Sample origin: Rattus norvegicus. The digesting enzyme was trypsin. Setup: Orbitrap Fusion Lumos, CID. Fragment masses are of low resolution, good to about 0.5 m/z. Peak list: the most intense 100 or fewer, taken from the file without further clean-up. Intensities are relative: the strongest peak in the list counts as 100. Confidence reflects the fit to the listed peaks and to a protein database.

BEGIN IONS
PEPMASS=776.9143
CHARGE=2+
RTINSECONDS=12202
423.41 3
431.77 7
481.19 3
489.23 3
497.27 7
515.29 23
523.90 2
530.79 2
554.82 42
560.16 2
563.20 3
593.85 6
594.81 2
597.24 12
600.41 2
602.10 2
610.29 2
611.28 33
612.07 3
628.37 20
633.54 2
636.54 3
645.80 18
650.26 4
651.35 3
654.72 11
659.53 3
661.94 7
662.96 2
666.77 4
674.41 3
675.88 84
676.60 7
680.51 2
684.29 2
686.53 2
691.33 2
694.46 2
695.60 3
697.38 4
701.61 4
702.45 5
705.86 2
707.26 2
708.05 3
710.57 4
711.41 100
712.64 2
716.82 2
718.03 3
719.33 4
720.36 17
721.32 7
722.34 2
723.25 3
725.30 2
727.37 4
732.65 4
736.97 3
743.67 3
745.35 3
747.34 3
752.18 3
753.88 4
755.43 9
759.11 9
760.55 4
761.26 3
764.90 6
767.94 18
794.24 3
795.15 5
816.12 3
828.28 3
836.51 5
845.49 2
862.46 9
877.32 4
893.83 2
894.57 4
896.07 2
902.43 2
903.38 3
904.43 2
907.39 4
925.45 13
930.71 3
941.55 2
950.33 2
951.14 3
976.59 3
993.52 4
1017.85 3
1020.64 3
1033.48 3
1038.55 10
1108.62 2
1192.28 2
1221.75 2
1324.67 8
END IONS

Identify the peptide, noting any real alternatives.
(tmt)-AVDIPHMDIEAL, 99%

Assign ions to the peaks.
691.33 = y6, 925.45 = y8, 1038.55 = y9, 515.29 = b3, 628.37 = b4, 862.46 = b6, 993.52 = b7, 1108.62 = b8, 554.82 = b8 2+, 611.28 = b9 2+, 675.88 = b10 2+, 711.41 = b11 2+, 907.39 = y8-H2O, 497.27 = b3-H2O, 610.29 = b4-H2O, 600.41 = a4, 767.94 = precursor-H2O 2+

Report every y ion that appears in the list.
y6, y8 and y9.

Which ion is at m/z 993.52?
The peak at m/z 993.52 is assigned to b7, which represents the first 7 residues (AVDIPHM), charge 1+.